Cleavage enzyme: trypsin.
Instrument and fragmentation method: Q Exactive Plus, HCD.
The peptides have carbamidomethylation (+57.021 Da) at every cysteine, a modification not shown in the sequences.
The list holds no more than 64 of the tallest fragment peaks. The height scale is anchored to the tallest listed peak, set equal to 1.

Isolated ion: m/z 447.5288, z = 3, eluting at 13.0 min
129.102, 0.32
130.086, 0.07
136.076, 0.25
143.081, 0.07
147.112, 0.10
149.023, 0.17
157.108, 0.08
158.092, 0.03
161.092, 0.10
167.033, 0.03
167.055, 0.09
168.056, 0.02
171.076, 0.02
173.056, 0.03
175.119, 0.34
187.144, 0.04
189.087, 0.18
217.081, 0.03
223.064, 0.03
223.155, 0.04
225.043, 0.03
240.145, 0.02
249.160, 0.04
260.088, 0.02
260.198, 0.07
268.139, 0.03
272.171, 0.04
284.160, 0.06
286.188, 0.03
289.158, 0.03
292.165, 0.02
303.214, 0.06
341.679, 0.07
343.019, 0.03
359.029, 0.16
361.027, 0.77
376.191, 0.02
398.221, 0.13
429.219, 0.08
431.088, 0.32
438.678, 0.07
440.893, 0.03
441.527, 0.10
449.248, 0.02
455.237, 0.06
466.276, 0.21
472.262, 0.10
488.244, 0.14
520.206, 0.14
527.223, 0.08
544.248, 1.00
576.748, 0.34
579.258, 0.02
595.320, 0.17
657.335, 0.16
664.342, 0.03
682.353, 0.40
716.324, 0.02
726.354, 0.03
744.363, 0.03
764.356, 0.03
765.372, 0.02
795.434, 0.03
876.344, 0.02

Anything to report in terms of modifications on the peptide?
Modifications to report: none.

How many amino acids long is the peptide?
11 residues in total.

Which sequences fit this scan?
1. STLYCHNCGTK (0.99)

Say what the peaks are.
{"y1-H2O": 129.102, "y1-NH3": 130.086, "imm. Y": 136.076, "y1": 147.112, "a2": 161.092, "b2-H2O": 171.076, "b2": 189.087, "b3-H2O": 284.160, "y7++": 438.678, "parent-H2O+++": 441.527, "y8++": 520.206, "y9++": 576.748, "y5": 579.258, "y6": 716.324, "y7": 876.344}
Likely also present: RQSGDISEYKR [z=3] - y1 175.119, y2 303.214, b4 429.219, y3 466.276, b5 544.248, y4 595.320, b6 657.335, y5 682.353, b7 744.363, y6 795.434